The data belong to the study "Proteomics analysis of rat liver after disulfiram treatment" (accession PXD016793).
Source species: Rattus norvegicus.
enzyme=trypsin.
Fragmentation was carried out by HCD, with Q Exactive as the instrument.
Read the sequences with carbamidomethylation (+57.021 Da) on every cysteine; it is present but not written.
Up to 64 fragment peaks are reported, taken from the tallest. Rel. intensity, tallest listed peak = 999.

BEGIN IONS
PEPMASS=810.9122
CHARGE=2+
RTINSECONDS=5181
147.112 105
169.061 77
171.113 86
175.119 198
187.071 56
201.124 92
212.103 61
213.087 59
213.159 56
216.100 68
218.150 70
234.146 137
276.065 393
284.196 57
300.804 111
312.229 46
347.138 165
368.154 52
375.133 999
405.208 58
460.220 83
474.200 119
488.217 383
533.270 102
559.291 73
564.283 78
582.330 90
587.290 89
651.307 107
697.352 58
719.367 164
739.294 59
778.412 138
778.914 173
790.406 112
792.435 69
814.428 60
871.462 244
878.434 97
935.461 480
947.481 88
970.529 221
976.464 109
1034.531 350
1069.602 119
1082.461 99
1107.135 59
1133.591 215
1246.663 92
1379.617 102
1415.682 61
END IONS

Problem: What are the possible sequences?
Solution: CDVIVVGGGISGM(ox)AAAK
Conf.: 0.99

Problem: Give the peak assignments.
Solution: b3 (375.133) | y11 (935.461) | b2 (276.065) | b4 (488.217) | y12 (1034.531) | y11-CH4SO (871.462) | y12-CH4SO (970.529) | y13 (1133.591) | a3 (347.138) | y13-CH4SO (1069.602) | y7 (651.307) | y1 (147.112) | y10 (878.434) | y2-NH3 (201.124) | y14 (1246.663) | b5 (587.290) | internal GI (171.113) | a4 (460.220) | y6 (564.283) | a5 (559.291) | y2 (218.150) | internal VI (213.159) | internal VIV (312.229)